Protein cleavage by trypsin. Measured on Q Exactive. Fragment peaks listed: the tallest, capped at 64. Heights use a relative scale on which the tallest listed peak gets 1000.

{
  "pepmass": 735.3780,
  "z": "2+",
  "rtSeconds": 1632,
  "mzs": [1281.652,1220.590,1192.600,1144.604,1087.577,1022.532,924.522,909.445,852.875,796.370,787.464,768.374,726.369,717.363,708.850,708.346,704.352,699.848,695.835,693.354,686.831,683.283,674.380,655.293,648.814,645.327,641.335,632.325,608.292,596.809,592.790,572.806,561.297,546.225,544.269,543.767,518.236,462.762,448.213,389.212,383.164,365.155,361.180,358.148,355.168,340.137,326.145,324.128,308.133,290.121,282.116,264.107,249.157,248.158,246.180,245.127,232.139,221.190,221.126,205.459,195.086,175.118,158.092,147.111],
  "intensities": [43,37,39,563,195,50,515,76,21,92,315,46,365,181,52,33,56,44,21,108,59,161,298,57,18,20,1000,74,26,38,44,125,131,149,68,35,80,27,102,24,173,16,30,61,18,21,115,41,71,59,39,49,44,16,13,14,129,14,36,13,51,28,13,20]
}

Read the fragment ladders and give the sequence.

At charge 2+, a precursor m/z of 735.3780 gives a neutral mass of 1468.741 Da.

The y series is read from the C-terminus and starts from water plus a proton (19.018):
y1 175.118: +156.100 = R
y2 232.139: +57.021 = G
y3 361.180: +129.041 = E
y4 448.213: +87.033 = S
y5 561.297: +113.084 = L/I
y6 674.380: +113.083 = L/I
y7 787.464: +113.084 = L/I
y8 924.522: +137.058 = H
y9 1087.577: +163.055 = Y
y10 1144.604: +57.027 = G
y11 1281.652: +137.048 = H
The whole peptide (MH+) lies 188.10 above the last y ion, matching tentatively S + T, order unknown

b ladder from the N-terminus, baseline proton = 1.007:
b? 326.145: +325.138 = an unresolved gap
b? 383.164: +57.019 = G
b? 546.225: +163.061 = Y
b? 683.283: +137.058 = H
b? 796.370: +113.087 = L/I
b? 909.445: +113.075 = L/I
b? 1022.532: +113.087 = L/I

That gives <188.10>HGYHLLLSEGR; these steps do not settle the rest. L stands for leucine or isoleucine, which have the same mass.

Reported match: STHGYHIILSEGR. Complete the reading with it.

The gap of 188.10 is ST, calculated 188.080.
Peptide mass: 1468.742 Da (calculated).

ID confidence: very strong, 99%
Assigned peaks:
158.092: y1-NH3
175.118: y1
195.086: internal HG
232.139: y2
308.133: b3-H2O
326.145: b3
355.168: a4
358.148: internal HGY
361.180: y3
365.155: b4-H2O
383.164: b4
448.213: y4
462.762: y8++
518.236: a5
544.269: y5-NH3
546.225: b5
561.297: y5
572.806: y10++
632.325: y11-H2O++
641.335: y11++
655.293: a6
674.380: y6
683.283: b6
726.369: precursor-H2O++
768.374: a7
787.464: y7
796.370: b7
909.445: b8
924.522: y8
1022.532: b9
1087.577: y9
1144.604: y10
1220.590: b11-H2O
1281.652: y11